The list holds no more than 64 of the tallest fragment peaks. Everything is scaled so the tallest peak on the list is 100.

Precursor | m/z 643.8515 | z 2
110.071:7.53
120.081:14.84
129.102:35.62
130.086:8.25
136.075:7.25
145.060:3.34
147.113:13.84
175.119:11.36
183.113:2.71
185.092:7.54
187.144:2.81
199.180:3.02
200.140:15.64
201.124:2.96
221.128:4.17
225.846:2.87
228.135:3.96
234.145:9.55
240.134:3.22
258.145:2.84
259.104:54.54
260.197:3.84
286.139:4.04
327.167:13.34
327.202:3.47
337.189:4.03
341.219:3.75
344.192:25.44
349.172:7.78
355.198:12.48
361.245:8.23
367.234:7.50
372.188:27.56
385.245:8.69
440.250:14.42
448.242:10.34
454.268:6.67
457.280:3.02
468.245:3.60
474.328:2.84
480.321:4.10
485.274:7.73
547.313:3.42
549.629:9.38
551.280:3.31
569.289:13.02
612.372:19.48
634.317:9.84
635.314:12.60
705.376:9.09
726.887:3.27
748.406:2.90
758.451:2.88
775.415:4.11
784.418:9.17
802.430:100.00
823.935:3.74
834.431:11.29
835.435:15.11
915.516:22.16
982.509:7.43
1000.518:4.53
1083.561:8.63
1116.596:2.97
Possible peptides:
1. SGNIIPGTVVDSK (65%)
2. SGNILPGTVVDSK (35%)
Fragment annotation, assuming the first: y8 (802.430), b3 (259.104), y1-H2O (129.102), b4 (372.188), y7-H2O++ (344.192), y9 (915.516), NI-CO internal (200.140), y1 (147.113), PGTV internal (355.198), y4 (448.242), y2 (234.145), y8-H2O (784.418), y7 (705.376), y1-NH3 (130.086), y3 (349.172), b5 (485.274), PGTVV internal (454.268), NI internal (228.135), NII internal (341.219), b5-NH3 (468.245), y5 (547.313), b2 (145.060), GTV-H2O internal (240.134), a5 (457.280), TV internal (201.124), GTV internal (258.145), TV-H2O internal (183.113)

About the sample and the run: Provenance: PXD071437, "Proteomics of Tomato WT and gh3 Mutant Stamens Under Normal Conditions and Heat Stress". The specimen is from Solanum lycopersicum. Sample conditions: strain: Micro-Tom; material: stamens from 10 mm floral buds. Enzyme: trypsin. These spectra were measured on Q Exactive.